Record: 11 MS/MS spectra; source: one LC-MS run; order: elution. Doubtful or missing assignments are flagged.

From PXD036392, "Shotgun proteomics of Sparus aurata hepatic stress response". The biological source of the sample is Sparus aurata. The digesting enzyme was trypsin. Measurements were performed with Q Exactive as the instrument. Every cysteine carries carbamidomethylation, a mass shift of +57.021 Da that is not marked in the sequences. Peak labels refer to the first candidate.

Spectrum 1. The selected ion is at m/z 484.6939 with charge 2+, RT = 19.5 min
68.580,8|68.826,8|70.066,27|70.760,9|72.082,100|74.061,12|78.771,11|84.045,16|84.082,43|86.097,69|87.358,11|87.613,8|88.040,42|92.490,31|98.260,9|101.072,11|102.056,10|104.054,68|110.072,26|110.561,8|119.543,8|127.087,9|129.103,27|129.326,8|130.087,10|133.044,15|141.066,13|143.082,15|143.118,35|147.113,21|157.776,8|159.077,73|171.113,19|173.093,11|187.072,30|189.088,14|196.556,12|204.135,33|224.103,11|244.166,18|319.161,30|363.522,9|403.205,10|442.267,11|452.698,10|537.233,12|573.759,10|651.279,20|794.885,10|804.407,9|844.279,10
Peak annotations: -
Best candidate: no confident match

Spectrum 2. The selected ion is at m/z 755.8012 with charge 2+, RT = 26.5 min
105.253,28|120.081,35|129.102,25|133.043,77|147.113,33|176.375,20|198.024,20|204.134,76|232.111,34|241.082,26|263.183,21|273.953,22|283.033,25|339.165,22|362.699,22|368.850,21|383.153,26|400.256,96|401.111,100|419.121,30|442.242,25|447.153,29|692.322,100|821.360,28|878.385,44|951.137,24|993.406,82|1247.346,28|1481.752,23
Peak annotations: -
Best candidate: unassigned

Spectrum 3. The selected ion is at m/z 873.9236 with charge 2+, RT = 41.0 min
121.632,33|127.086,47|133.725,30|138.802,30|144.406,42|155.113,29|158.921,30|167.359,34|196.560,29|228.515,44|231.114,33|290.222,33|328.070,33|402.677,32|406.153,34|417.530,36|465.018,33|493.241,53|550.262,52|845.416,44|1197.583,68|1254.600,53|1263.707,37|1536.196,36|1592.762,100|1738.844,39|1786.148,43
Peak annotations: -
Best candidate: no confident match

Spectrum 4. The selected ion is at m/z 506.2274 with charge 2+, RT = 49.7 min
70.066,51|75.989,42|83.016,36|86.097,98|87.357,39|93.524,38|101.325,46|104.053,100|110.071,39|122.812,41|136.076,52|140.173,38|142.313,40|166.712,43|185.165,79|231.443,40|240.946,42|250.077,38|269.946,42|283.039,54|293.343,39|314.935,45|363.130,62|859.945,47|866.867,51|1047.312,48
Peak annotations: -
Best candidate: none found

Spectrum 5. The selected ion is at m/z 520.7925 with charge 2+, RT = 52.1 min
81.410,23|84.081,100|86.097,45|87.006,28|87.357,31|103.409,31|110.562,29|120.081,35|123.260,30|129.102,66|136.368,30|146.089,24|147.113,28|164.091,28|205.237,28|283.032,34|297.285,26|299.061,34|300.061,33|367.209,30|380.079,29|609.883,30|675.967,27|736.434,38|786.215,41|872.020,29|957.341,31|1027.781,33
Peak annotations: -
Best candidate: not identified

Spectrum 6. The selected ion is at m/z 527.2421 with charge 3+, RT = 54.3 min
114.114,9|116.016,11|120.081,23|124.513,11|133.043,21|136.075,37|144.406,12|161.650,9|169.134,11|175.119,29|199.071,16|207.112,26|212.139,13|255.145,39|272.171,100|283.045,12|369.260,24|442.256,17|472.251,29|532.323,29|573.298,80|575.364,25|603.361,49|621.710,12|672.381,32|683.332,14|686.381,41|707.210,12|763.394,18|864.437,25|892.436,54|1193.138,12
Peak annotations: -
Best candidate: unidentified

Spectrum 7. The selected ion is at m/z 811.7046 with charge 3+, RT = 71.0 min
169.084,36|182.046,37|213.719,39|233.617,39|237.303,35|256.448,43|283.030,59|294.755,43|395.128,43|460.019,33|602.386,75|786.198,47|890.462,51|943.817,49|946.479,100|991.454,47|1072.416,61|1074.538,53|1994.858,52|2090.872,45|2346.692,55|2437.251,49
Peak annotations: -
Best candidate: unassigned

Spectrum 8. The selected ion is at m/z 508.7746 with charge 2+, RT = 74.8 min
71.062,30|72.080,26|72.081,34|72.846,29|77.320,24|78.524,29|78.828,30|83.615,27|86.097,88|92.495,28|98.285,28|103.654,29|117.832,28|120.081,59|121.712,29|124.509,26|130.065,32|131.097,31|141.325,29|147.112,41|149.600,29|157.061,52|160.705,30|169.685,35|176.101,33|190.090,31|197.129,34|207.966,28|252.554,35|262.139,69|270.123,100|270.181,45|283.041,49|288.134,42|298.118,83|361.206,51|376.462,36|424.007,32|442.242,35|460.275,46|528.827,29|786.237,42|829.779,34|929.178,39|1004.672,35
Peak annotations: -
Best candidate: no reliable match

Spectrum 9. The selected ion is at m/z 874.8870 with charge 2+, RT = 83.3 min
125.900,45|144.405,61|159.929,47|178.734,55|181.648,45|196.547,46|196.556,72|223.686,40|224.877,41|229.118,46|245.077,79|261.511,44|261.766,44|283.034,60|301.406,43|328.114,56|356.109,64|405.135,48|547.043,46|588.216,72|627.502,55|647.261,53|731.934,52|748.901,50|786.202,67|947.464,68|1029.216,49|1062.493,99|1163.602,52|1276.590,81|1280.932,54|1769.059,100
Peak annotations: -
Best candidate: not identified

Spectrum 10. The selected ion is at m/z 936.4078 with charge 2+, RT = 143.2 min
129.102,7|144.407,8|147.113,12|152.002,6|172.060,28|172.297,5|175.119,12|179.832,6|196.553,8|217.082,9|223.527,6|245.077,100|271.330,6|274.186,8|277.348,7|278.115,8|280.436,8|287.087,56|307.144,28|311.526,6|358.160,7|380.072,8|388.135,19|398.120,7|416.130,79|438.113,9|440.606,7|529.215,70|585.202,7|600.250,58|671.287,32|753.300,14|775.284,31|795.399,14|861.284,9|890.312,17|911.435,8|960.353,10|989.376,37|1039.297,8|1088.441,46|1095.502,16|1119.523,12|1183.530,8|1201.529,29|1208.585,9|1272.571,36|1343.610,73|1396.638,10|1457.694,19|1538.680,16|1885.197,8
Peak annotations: -
Best candidate: not identified

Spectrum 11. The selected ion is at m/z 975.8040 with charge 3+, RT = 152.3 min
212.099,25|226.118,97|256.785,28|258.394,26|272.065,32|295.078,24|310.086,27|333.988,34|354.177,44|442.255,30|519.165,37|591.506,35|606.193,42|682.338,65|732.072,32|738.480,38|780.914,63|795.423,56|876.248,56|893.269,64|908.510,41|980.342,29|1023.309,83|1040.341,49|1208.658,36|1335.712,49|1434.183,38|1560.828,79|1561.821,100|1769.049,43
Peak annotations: -
Best candidate: no peptide assigned